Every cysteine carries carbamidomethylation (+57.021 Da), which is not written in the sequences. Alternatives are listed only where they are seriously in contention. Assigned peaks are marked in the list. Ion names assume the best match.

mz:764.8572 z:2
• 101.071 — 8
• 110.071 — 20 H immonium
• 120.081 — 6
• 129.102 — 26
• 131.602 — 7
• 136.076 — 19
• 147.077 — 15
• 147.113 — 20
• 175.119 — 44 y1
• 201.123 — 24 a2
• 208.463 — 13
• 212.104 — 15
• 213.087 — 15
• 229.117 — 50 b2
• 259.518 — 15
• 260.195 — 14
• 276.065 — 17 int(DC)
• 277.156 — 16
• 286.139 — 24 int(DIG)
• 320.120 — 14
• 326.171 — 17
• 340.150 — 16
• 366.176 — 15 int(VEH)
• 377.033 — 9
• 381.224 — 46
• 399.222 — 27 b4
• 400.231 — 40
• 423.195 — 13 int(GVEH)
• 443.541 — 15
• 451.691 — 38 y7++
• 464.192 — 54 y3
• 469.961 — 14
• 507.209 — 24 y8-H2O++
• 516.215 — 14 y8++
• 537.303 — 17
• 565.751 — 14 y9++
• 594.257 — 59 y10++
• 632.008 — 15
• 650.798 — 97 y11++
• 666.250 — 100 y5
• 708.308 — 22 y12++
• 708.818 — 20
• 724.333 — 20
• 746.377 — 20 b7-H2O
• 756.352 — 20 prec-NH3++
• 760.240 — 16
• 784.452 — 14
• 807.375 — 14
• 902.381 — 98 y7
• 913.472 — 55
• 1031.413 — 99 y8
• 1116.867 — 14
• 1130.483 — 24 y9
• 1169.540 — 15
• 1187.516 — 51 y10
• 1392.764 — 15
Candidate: LDIGVEHVSDCER
Confidence: 0.99
PTMs: only the fixed ones
Formula: C62H101N19O24S
Precursor mass error: +0.7 ppm
Matched intensity: 63%
Bond coverage: 9 of 12
Stretches of unproven order: H7-V8, S9-D10, C11-E12

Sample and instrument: Experimental condition: run type: standard. The spectra were recorded with HCD fragmentation. Material: synthetic peptides.